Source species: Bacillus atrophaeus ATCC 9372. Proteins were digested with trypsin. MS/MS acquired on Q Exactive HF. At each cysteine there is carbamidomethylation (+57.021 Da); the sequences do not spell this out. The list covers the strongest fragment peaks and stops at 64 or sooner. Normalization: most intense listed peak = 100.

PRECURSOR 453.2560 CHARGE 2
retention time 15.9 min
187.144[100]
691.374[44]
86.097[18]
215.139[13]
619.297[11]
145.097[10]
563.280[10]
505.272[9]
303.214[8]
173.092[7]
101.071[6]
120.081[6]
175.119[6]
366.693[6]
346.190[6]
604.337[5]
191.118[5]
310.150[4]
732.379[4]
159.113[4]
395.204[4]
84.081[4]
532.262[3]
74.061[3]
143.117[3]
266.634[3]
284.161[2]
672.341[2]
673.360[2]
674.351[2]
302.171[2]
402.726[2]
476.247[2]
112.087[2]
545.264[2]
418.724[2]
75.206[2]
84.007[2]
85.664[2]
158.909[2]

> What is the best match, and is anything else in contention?
TISVSDRK, probability 0.99

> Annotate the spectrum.
187.144	a2
691.374	y6
86.097	imm L/I
215.139	b2
505.272	y4
303.214	y2
346.190	y6^2
604.337	y5
84.081	imm K-NH3
74.061	a1
284.161	b3-H2O
673.360	y6-H2O
674.351	y6-NH3
302.171	b3
112.087	imm R-NH3

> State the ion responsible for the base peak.
That peak, m/z 187.144, is a2: the first 2 residues (TI), charge 1+, minus CO.

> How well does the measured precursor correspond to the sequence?
Calculated m/z 453.2562 implies an error of -0.4 ppm.

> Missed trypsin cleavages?
It contains 1, located after R7.

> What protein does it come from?
Lipoprotein (BATR1942_13985, A0ABM5M0W3), residues 40 to 47.